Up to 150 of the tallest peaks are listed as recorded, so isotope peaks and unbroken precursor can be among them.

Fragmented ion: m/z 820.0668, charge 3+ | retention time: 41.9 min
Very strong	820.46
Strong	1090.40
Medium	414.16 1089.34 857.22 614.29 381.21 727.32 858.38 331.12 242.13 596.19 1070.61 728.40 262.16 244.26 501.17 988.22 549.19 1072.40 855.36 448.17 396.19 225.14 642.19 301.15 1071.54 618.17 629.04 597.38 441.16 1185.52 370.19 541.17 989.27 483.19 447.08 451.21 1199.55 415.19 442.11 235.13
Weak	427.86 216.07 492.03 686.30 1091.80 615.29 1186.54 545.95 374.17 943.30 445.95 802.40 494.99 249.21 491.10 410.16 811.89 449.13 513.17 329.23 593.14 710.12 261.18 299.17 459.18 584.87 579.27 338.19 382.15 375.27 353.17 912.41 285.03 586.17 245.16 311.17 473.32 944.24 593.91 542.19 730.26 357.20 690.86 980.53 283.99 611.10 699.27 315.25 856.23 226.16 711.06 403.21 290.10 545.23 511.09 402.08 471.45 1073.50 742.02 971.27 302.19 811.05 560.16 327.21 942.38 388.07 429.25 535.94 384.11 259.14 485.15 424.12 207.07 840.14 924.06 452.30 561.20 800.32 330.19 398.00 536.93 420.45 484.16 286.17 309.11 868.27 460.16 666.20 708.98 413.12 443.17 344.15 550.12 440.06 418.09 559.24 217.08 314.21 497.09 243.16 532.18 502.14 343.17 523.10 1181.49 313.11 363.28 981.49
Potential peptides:
#1 IYHSLIQSGADAITMGNHTWDK [0.99]
Molecular formula: C108H164N30O34S; Theoretical neutral mass: 2457.1747 Da; Share of listed intensity explained: 29%; Backbone bonds with an ion: 17 of 21; Protein's organism: Bacillus subtilis
Annotation:
262.16	y2
414.16	b3
415.19	b3 iso1
448.17	y3
483.19	b4-H2O
501.17	b4
502.14	b4 iso1
532.18	y4-NH3
549.19	y4
550.12	y4 iso1
614.29	b5
615.29	b5 iso1
686.30	y5
727.32	b6
730.26	y13(2+)
800.32	y6
802.40	y15(2+)
855.36	b7
856.23	b7 iso1
857.22	y7
942.38	b8
988.22	y8
989.27	y8 iso1
1070.61	b10
1071.54	b10 iso1
1072.40	y9-NH3
1073.50	y9-NH3 iso1
1089.34	y9
1090.40	b20-NH3(2+) or b20-H2O(2+)
1185.52	b11
1186.54	b11 iso1

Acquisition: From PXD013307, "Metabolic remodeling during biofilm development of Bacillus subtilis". The specimen is from Bacillus subtilis subsp. subtilis NCIB 3610 = ATCC 6051 = DSM 10. Sample details: strain: NCIB 3610; material: pellicle biofilm cells; time: 28 h. Peptides were generated by digestion with trypsin. Fragmentation type: HCD. Fragment m/z values are accurate only to about 0.5.